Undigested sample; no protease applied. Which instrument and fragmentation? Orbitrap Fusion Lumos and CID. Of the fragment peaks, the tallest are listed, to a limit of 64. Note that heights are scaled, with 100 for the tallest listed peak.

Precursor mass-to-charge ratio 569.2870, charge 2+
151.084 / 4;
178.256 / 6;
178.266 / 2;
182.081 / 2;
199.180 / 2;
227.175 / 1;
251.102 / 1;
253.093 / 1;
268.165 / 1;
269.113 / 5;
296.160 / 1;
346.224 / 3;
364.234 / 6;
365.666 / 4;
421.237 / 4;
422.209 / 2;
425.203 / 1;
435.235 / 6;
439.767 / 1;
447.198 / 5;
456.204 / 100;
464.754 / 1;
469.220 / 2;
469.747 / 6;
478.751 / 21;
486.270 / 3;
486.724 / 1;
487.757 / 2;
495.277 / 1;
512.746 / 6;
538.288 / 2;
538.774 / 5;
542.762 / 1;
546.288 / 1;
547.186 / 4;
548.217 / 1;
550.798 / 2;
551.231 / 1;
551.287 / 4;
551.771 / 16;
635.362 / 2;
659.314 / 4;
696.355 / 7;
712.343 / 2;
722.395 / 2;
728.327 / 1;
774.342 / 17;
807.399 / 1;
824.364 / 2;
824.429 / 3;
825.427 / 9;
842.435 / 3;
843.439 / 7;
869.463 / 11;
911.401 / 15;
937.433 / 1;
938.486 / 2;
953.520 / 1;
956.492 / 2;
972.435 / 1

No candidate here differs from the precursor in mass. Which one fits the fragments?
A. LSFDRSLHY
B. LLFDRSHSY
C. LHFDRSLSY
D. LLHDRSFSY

(D)
Matched fragment ions of the b and y series: 4 for A, 10 for B, 7 for C and 15 for D.

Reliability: very strong
Marked peaks:
- y1+, 182.081
- y2+, 269.113
- y5+, 659.314
- y6+, 774.342
- y7+, 911.401
- y7++, 456.204
- y8++, 512.746
- b2+, 227.175
- b3+, 364.234
- b5+, 635.362
- b6+, 722.395
- b7+, 869.463
- b7++, 435.235
- b8+, 956.492
- b8++, 478.751
- y2-H2O+, 251.102
- y7-H2O++, 447.198
- b3-H2O+, 346.224
- b8-H2O+, 938.486
- b8-H2O++, 469.747
- a2+, 199.180
- internal HD, 253.093